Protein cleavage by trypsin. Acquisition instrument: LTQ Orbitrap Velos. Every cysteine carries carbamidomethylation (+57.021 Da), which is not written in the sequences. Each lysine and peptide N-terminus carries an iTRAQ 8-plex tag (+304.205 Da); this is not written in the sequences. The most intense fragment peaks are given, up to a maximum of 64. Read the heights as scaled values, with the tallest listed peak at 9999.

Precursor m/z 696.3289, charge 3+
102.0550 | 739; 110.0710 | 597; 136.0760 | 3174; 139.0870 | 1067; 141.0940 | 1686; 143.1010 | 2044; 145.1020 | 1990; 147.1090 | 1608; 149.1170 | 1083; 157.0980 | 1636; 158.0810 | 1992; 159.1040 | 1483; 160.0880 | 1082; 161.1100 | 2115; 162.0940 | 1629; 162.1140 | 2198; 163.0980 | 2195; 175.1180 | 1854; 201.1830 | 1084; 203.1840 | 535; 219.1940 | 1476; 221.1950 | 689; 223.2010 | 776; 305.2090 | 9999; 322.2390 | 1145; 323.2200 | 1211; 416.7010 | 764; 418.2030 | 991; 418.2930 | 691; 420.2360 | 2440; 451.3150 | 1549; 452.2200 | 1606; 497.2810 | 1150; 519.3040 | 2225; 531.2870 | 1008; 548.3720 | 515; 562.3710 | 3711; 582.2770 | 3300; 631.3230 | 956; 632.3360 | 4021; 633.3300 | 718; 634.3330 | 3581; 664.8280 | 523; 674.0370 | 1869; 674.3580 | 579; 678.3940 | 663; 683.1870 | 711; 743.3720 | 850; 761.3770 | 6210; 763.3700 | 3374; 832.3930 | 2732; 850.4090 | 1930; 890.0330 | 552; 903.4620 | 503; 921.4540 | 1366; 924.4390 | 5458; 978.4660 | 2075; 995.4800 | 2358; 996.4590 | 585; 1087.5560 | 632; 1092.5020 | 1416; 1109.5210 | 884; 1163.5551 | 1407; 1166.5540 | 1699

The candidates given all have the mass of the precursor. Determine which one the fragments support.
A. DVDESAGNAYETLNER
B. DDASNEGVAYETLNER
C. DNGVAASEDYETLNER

Answer: A
Compare the matched b and y ions: 18 for A, 10 for B and 8 for C.

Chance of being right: 99%
Peaks accounted for: 102.0550: imm(E), 136.0760: imm(Y), 175.1180: y1, 305.2090: cleaved tag, 418.2030: y3, 420.2360: b1, 519.3040: b2, 531.2870: y4, 632.3360: y5, 634.3330: b3, 743.3720: y6-H2O, 761.3770: y6, 763.3700: b4, 832.3930: b5-H2O, 850.4090: b5, 921.4540: b6, 924.4390: y7, 978.4660: b7, 995.4800: y8, 1092.5020: b8, 1109.5210: y9, 1163.5551: b9, 1166.5540: y10